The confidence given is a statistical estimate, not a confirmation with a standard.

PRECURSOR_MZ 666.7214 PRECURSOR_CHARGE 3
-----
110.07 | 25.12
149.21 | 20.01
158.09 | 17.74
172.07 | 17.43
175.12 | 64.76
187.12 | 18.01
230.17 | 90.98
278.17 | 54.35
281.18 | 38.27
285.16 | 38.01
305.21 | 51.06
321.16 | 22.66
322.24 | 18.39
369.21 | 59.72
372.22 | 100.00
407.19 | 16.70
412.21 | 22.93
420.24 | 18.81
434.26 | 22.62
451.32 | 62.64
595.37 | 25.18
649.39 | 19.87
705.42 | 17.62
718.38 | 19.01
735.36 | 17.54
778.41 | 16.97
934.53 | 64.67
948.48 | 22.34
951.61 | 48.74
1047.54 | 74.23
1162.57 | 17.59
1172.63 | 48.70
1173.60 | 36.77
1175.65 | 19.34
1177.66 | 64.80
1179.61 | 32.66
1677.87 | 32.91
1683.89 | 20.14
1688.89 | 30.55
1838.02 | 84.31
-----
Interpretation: [+304.2071]-K[+304.2071]VDVTEQTGLSGR [high, 90%]
Modified residues: a TMTpro tag on the N-terminus and a TMTpro tag on K1; Formula: C73[13C]14H150N20[15N]4O28; Monoisotopic mass: 1997.1402 Da; Intensity explained: 21%; Cleavages seen: 5 of 12; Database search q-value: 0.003; From protein: Thioredoxin-related transmembrane protein 1 (Tmx1, Q8VBT0); Protein positions: 82-94; Measured neutral mass: 1997.142 Da
Fragment annotation:
158.09 y1-NH3+
175.12 y1+
305.21 whole tag
718.38 y7+
948.48 y9+
951.61 b3+
1047.54 y10+
1162.57 y11+

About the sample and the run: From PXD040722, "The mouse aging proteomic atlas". The biological source of the sample is Mus musculus. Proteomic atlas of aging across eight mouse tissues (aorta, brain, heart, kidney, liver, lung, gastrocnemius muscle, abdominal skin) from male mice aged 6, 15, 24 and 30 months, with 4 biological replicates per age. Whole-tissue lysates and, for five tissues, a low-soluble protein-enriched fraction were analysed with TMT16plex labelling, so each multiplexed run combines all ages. The sample: strain: C57BL/6J; genotype: wild type; mixed in run: ages 6, 15, 24 and 30 months. The peptides result from digestion with trypsin. The spectra were recorded on Orbitrap Fusion Lumos.